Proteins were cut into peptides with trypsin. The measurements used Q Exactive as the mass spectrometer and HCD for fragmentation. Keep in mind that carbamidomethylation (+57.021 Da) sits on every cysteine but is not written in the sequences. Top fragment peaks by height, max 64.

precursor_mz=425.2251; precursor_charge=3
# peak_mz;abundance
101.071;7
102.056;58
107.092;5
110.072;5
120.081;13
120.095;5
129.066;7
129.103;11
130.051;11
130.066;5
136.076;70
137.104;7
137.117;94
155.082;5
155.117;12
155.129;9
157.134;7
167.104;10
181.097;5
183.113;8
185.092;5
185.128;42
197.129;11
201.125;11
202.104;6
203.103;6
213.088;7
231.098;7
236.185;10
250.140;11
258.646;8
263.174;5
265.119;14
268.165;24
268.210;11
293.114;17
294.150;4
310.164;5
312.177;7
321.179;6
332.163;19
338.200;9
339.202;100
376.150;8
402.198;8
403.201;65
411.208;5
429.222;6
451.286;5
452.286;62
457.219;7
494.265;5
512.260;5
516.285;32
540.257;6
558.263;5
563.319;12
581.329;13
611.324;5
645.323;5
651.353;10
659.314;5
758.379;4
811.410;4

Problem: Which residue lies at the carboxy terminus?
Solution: Residue: arginine (R).

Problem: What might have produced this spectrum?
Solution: VK[+8.0142]YETELAM[+15.9949]R[+10.0083] [secure, 99%]

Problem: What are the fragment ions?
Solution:
102.056 → imm E
136.076 → imm Y
185.128 → y_1
202.104 → y_3++
236.185 → b_2
258.646 → y_4++
268.165 → y_2-CH4SO
332.163 → y_2
339.202 → y_3-CH4SO
403.201 → y_3
429.222 → internal K[+8.0142]YE
452.286 → y_4-CH4SO
516.285 → y_4
581.329 → y_5-CH4SO
611.324 → b_5-H2O
645.323 → y_5
758.379 → b_6

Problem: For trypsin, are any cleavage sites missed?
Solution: No missed cleavages.

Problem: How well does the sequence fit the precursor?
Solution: The error is +2.5 ppm, given a calculated m/z of 425.2240.

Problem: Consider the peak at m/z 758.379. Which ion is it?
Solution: m/z 758.379 is identified as b_6, representing the first 6 residues (VKYETE), charge 1+.